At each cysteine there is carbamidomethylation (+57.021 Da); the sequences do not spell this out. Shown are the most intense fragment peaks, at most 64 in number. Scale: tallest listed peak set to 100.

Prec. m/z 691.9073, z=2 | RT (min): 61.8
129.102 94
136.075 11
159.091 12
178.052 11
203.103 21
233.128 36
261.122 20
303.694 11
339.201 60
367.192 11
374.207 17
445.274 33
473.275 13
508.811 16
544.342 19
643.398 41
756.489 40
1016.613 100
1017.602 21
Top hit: [Gln->pyro-Glu]-QVGVPYIVVALNK
Confidence in the match: 90%
Calculated mass: 1381.7969 Da
Mass error: +2.2 ppm
Bond coverage: 5 of 12
Protein's organism: Amycolatopsis mediterranei
Precursor neutral mass: 1381.800 Da
Identified fragments:
| m/z | ion |
|---|---|
| 445.274 | y4+ |
| 544.342 | y5+ |
| 643.398 | y6+ |
| 756.489 | y7+ |
| 1016.613 | y9+ |
| 508.811 | y9++ |
| 367.192 | b4+ |
| 129.102 | y1-H2O+ |
| 339.201 | a4+ |
| 374.207 | int(PYI) |
| 473.275 | int(VPYI) |
| 136.075 | Y immonium |

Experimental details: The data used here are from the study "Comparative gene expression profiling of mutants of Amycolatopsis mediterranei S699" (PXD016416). The sample under study is from Amycolatopsis mediterranei S699. Sample conditions: material: cells. The proteins underwent trypsin digestion. Spectra were acquired on Q Exactive.